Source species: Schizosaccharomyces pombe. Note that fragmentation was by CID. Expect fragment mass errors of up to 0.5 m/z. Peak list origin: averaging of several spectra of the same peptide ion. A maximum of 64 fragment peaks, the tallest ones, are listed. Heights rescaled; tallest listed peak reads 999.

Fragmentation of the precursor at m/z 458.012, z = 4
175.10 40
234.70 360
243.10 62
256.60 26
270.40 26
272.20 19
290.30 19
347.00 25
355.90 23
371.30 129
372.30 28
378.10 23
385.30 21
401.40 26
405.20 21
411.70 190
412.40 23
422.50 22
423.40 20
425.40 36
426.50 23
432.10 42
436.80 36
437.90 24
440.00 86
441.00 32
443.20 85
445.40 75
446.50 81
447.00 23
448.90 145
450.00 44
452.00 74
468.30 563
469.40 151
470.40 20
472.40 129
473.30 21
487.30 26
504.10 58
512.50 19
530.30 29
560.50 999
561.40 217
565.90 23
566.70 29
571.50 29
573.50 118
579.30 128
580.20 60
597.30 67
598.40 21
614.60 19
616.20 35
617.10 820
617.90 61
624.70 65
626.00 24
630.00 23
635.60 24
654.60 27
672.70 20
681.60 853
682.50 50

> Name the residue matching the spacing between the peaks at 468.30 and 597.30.
A gap of 129.00 fits glutamate (E), residue mass 129.04.

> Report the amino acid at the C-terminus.
Arginine, R.

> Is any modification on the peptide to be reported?
No modifications to list.

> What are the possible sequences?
{"TKNPVDHTLIIEPPVR": "99%"}

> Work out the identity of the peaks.
175.10 y1, 234.70 y4++, 371.30 y3, 372.30 y3 M+1, 411.70 b11+++, 468.30 y4, 469.40 y4 M+1, 560.50 b10++, 597.30 y5, 598.40 y5 M+1, 617.10 b11++, 681.60 b12++

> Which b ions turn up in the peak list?
b10, b11 and b12.